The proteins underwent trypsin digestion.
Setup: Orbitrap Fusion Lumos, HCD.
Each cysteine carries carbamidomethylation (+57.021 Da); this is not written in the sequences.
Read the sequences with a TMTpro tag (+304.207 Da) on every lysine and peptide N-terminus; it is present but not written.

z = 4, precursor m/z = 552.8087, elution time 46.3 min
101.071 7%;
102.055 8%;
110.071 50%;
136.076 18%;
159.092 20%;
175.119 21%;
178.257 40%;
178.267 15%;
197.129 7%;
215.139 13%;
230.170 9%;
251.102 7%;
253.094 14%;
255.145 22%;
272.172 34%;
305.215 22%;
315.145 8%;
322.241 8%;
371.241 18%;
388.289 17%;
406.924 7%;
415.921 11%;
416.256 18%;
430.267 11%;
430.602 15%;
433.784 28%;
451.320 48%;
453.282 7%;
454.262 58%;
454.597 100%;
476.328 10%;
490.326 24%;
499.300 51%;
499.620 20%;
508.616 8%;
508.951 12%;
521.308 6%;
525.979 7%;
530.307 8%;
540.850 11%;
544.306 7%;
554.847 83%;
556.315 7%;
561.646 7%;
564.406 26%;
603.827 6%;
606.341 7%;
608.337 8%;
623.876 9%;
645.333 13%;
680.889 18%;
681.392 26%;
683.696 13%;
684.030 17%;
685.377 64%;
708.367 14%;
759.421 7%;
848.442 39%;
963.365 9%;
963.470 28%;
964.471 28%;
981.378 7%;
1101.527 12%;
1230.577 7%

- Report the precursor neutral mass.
  Multiplying (m/z − 1.00728) by 4 gives a neutral mass of 2207.206 Da.

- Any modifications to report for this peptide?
  No reportable modification.

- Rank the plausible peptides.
  EKIEHDYWQVPR - secure, 99%

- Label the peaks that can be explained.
  101.071 → Imm-Q
102.055 → Imm-E
110.071 → Imm-H
136.076 → Imm-Y
159.092 → Imm-W
175.119 → y1
197.129 → VP internal
253.094 → HD internal
255.145 → y2-NH3
272.172 → y2
305.215 → whole tag
315.145 → WQ internal
371.241 → y3
415.921 → b5^3+
433.784 → b2^2+
454.262 → b6^3+
490.326 → b3^2+
499.300 → y4
508.616 → b7^3+
508.951 → b7^3+ isotope
554.847 → b4^2+
680.889 → b6^2+
681.392 → b6^2+ isotope
685.377 → y5
848.442 → y6
963.470 → y7
964.471 → y7 isotope